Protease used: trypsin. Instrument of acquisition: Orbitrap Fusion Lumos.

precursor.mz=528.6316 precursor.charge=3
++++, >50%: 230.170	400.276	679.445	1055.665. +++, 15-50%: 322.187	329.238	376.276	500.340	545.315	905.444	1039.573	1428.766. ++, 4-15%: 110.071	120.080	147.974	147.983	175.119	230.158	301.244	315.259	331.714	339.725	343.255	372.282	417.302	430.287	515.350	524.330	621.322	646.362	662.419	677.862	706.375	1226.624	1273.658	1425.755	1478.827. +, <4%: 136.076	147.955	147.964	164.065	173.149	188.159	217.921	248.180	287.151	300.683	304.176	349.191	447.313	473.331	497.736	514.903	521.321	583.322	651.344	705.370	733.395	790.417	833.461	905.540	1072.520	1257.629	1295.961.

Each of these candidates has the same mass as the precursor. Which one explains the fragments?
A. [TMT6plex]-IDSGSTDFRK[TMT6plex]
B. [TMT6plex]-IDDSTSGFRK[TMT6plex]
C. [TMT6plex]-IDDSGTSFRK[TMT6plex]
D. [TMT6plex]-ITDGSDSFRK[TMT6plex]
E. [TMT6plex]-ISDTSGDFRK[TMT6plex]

Best fit: E
Ion types: b and y; matched: 8 for A, 5 for B, 5 for C, 5 for D and 11 for E.

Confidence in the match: firm, 99%
Peak assignments:
120.080 → imm. F
230.170 → intact tag
315.259 → a1
331.714 → y3-NH3++
343.255 → b1
376.276 → y1
430.287 → b2
515.350 → y2-NH3
545.315 → b3
621.322 → y9++
646.362 → b4
662.419 → y3-NH3
679.445 → y3
733.395 → b5
790.417 → b6
905.444 → b7
1039.573 → y7